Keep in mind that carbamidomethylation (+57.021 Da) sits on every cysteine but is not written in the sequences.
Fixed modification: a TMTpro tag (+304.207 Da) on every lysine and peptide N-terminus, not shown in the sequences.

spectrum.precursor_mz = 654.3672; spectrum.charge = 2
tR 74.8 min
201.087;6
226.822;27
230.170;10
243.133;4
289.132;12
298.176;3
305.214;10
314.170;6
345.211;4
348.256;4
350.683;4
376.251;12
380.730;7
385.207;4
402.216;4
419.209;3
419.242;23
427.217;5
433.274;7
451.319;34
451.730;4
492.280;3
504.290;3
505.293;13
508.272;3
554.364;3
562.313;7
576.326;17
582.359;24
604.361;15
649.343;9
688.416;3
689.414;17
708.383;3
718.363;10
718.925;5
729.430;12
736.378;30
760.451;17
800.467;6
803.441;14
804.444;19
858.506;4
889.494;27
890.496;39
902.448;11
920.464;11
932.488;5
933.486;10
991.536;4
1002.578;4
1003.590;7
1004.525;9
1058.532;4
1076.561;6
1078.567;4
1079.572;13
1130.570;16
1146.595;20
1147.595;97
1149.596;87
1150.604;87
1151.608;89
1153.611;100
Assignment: AEALAEIMR (almost certain, 99%)
Mods: only the fixed ones; Elemental formula: C50[13C]7H99N13[15N]2O17S; Mass error: -3.1 ppm; Cleavages seen: 7 of 8; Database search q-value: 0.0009; Protein's organism: Bdellovibrio bacteriovorus; Residues the ladder does not order: M8-R9
Ion assignments: y_3 (419.242) | y_7 (803.441) | y_8 (932.488) | b_1 (376.251) | b_2 (505.293) | b_3 (576.326) | b_4 (689.414) | b_5 (760.451) | b_6 (889.494) | b_7 (1002.578) | y_2-NH3 (289.132) | y_3-NH3 (402.216) | a_1 (348.256) | cleaved tag (305.214)

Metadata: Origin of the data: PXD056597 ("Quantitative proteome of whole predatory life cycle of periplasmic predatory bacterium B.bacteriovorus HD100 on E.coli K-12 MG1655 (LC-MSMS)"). Organism(s): Bdellovibrio bacteriovorus HD100. Experimental condition: strain: HD100 and K-12 MG1655; material: cell pellet; genotype: wild type; medium: Ca/HEPES buffer. The enzyme used for digestion was trypsin. Tandem mass spectra were obtained on Orbitrap Fusion Lumos.